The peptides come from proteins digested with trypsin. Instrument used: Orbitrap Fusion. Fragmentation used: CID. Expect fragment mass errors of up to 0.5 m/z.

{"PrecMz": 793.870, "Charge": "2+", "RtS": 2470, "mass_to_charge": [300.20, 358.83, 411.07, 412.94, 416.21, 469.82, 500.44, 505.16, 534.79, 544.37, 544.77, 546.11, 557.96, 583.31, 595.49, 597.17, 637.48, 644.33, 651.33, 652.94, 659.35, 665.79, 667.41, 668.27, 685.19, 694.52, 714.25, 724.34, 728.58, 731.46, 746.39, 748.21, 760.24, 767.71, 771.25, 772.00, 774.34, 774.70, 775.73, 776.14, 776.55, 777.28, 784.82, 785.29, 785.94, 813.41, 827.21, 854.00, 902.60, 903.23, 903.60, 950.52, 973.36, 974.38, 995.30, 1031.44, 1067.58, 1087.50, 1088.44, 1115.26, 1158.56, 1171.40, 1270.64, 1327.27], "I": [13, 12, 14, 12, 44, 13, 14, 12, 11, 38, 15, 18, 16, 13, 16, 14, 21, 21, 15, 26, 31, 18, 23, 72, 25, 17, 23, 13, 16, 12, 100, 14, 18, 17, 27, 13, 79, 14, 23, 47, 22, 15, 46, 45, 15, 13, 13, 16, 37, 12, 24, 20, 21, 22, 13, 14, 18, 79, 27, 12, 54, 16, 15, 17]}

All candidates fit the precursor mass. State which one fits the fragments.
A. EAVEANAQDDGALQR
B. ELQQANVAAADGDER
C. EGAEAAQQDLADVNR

The answer is A.

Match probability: 99%
Fragment ions:
y10+	1087.50
y7+	774.34
b7-NH3+	668.27
y11+	1158.56
parent-H2O++	784.82
y3+	416.21
y5+ or y10++	544.37
y8+	902.60
y6+	659.35
y10+ iso1	1088.44
y12++	644.33
y9+	973.36
b12+	1171.40
b6-NH3+	597.17
b3+	300.20
b8+	813.41